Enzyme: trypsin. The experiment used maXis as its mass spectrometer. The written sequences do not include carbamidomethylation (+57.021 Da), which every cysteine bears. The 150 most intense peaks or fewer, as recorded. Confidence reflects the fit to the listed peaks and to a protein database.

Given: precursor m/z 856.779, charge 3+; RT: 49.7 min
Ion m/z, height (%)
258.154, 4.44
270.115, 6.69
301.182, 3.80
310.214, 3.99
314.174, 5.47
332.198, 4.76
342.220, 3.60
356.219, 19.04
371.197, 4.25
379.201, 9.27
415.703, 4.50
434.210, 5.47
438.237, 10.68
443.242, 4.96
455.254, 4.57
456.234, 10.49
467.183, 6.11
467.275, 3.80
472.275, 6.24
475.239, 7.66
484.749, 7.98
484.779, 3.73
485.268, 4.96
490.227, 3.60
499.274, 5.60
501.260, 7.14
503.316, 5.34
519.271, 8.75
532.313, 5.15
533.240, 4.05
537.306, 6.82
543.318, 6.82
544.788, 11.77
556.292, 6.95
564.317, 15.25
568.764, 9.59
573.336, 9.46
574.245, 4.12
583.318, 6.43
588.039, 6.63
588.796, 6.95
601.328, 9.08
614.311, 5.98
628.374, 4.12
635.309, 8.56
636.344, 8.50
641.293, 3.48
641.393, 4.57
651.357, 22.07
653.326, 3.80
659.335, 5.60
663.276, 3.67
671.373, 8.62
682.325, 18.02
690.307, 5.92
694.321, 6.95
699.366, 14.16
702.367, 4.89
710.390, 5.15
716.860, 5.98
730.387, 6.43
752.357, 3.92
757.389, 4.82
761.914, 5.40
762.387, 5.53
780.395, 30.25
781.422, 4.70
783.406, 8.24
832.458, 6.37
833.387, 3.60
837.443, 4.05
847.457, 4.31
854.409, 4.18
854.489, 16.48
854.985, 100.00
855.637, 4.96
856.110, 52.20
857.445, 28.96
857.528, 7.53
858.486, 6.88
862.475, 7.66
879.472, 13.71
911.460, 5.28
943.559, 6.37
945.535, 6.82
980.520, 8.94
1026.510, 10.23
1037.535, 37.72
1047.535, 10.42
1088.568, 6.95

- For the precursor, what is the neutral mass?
  Applying (m/z − 1.00728) × 3 yields 2567.315 Da.

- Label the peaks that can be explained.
  379.201: y3+, 564.317: y5+, 651.357: y6+, 780.395: y7+, 879.472: y8+, 980.520: y9+, 1037.535: y10+, 519.271: y10++, 356.219: b3+, 943.559: b8+, 472.275: b8++, 601.328: b10++, 716.860: b12++, 762.387: y7-H2O+, 485.268: b4-H2O+, 757.389: b13-H2O++

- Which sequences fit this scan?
  LLEFAQKLEEACVGTVESGKMTK
Confidence in the match: high, 99%
Close rivals: none